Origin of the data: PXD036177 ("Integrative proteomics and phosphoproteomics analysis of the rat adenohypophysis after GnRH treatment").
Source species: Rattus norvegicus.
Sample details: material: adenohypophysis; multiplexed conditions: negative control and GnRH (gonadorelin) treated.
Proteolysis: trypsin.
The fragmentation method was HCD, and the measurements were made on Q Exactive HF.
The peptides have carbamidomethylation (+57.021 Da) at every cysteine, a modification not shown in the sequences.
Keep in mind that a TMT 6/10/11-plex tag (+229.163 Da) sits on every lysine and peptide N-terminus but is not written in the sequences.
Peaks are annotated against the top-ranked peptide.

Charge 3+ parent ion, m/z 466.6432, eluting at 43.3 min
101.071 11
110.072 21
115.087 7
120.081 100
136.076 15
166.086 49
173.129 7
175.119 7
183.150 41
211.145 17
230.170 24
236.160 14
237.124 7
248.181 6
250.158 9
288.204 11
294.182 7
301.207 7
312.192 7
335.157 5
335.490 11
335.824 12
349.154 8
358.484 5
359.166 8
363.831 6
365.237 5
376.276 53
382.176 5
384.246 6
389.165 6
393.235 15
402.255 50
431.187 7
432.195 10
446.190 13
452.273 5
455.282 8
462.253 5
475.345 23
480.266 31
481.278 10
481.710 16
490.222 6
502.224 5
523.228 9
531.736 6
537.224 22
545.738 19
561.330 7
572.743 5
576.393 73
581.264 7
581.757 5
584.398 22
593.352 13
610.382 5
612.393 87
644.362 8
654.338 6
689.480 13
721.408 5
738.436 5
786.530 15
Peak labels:
376.276	y(1) +K
475.345	y(2) +V
576.393	y(3) +T
689.480	y(4) +I
786.530	y(5) +P
301.207	b(1) +A
402.255	b(2) +T
612.393	b(4) +PI
384.246	b(2)-18
584.398	a(4)
294.182	internal-TPI-18
312.192	internal-TPI
230.170	intact tag
Possible peptides:
1) ATPIPITVK	almost certain
Formula: C60[13C]8H118N12[15N]2O16; Calculated monoisotopic mass: 1396.9059 Da; Matched intensity: 37%; Bonds covered: 7 of 8; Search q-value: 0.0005; Measured neutral mass: 1396.908 Da; Residues whose order the peaks leave open: P3-I4